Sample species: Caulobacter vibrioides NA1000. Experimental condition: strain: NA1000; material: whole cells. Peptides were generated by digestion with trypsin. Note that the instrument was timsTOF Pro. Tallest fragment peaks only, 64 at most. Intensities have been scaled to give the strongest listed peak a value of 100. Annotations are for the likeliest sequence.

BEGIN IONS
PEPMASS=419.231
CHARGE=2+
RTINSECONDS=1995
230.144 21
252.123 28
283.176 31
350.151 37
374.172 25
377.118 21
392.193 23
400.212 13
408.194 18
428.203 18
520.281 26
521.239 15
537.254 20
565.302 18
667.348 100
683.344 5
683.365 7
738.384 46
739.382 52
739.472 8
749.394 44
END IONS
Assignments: 520.281 is y4, 667.348 is y5 +F, 738.384 is y6 +A, 350.151 is AFM internal, 374.172 is MLE internal, 521.239 is FMLE internal
ID: VAFMLEK
ID confidence: 95%
Other candidates: none close
Modified residues: none
Molecular formula: C39H64N8O10S
Explained intensity: 43%
Bonds covered: 3 of 6
Protein match: TetR-family transcriptional regulator (CCNA_03217, A0A0H3CBR6)
Protein positions: 115-121